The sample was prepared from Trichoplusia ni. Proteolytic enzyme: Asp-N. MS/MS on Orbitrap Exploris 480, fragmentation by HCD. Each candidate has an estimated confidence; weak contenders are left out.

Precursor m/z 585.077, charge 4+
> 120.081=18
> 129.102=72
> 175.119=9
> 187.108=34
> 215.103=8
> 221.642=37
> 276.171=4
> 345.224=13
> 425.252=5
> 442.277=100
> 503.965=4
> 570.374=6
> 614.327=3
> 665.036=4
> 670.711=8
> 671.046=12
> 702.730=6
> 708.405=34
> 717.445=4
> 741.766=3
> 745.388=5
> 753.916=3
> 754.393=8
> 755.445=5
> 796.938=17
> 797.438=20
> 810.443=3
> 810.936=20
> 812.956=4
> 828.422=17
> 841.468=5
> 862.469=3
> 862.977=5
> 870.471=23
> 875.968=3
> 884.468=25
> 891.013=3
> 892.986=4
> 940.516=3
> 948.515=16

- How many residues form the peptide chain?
  The peptide is 19 residues long.

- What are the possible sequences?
  DVLQRTDWHRISIFKPGLR, secure, 99%

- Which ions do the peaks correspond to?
  120.081	imm. F
175.119	y1
187.108	a2
215.103	b2
221.642	y4++
276.171	int. FK
345.224	y3
425.252	y4-NH3
442.277	y4
503.965	y12+++
570.374	y5
665.036	b16+++
670.711	y16+++
671.046	y16+++ isotope
708.405	y17+++
717.445	y6
745.388	b12-H2O++
754.393	b12++
755.445	y12++
810.936	b13++
812.956	y13++
828.422	b7
884.468	b14++
948.515	b15++

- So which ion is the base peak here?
  It is y4 at m/z 442.277: the last 4 residues (PGLR), charge 1+.

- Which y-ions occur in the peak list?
  y1, y3, y4, y5, y6, y12, y13, y16 and y17.